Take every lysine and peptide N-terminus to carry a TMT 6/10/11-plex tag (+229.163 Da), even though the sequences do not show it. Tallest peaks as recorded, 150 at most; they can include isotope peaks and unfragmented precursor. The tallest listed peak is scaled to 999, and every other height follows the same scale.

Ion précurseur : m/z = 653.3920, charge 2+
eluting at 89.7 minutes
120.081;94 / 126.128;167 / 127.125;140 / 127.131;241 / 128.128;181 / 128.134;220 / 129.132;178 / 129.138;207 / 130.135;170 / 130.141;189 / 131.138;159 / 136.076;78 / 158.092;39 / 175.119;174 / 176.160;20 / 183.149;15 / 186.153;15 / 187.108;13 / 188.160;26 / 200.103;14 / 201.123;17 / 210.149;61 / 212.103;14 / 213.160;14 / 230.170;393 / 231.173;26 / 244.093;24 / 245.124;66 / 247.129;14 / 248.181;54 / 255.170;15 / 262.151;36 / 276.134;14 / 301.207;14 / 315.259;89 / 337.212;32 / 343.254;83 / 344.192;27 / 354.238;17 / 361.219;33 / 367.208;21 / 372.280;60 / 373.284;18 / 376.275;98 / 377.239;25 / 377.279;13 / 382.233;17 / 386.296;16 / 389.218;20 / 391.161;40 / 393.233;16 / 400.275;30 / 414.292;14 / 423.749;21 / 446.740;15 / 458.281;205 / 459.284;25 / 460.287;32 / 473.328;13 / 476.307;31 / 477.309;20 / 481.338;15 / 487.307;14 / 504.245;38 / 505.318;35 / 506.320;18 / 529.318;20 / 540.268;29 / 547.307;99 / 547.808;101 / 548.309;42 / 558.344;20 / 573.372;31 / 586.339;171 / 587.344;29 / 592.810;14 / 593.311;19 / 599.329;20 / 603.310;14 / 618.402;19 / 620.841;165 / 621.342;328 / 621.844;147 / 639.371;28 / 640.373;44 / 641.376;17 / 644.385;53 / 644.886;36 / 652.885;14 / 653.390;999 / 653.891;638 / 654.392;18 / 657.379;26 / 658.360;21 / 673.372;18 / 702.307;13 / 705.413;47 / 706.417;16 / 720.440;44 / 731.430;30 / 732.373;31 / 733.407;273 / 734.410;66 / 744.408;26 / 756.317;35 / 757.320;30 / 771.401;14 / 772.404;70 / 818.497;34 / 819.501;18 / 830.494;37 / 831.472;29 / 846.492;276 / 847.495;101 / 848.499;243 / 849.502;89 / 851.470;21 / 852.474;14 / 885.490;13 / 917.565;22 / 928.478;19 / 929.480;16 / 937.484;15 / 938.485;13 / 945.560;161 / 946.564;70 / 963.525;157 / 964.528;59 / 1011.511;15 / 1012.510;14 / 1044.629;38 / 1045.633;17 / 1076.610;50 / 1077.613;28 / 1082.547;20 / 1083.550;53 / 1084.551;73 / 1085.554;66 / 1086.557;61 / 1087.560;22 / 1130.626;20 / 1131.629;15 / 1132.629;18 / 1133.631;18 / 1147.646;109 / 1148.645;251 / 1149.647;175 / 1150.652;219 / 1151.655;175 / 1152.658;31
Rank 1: IDQFLVVSR (99%)
Modifications: only the fixed ones
Formula: C57[13C]4H101N14[15N]O16
Error: +3.0 ppm
Matched intensity: 65%
Backbone bonds with an ion: 8 of 8
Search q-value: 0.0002
From protein: Metastasis-associated protein MTA3 (MTA1-like, A0A0B4KG70)
Position in protein: 275-283
Taxon: Drosophila melanogaster
Fragment matches: 175.12 (y1 +R) | 262.15 (y2 +S) | 361.22 (y3 +V) | 460.29 (y4 +V) | 573.37 (y5 +L) | 720.44 (y6 +F) | 848.50 (y7 +Q) | 963.53 (y8 +D) | 343.25 (b1 +I) | 458.28 (b2 +D) | 586.34 (b3 +Q) | 733.41 (b4 +F) | 846.49 (b5 +L) | 945.56 (b6 +V) | 1044.63 (b7 +V) | 158.09 (y1-NH3) | 245.12 (y2-NH3) | 344.19 (y3-NH3) | 830.49 (y7-H2O) | 831.47 (y7-NH3) | 315.26 (a1) | 558.34 (a3) | 705.41 (a4) | 818.50 (a5) | 917.57 (a6) | 644.39 (precursor-H2O^2) | 653.39 (precursor^2) | 187.11 (int. VS) | 213.16 (int. LV) | 244.09 (int. DQ) | 276.13 (int. QF) | 389.22 (int. QFL) | 391.16 (int. DQF) | 504.25 (int. DQFL) | 120.08 (immonium F) | 230.17 (whole tag) | 126.13 (reporter) | 127.13 (reporter) | 127.13 (reporter) | 128.13 (reporter) | 128.13 (reporter) | 129.13 (reporter) | 129.14 (reporter) | 130.14 (reporter) | 130.14 (reporter) | 131.14 (reporter) | 231.17 (whole tag iso1) | 459.28 (b2 iso1) | 587.34 (b3 iso1) | 644.89 (precursor-H2O^2 iso1) | 653.89 (precursor^2 iso1) | 654.39 (precursor^2 iso2) | 706.42 (a4 iso1) | 734.41 (b4 iso1) | 819.50 (a5 iso1) | 847.50 (b5 iso1) | 849.50 (y7 iso1) | 946.56 (b6 iso1) | 964.53 (y8 iso1) | 1045.63 (b7 iso1)

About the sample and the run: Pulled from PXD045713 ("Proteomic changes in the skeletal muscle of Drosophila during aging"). Derived from Drosophila melanogaster. The study asks how the skeletal muscle proteome of Drosophila changes with age, as part of work on the ubiquitin-conjugating enzyme UBE2D/eff in proteostasis. Thoraces from young (1-week) and old (8-week) male w1118 flies (5 biological replicates each) were TMT-labelled, pooled and fractionated, so every run holds all samples. Sample conditions: run type: fraction series; strain: w1118; material: thorax (skeletal muscle), male; mixed conditions: age 1 week and 8 weeks; fraction: 9. Proteins were cut into peptides with trypsin. The instrument was Orbitrap Fusion, and the fragmentation method was HCD.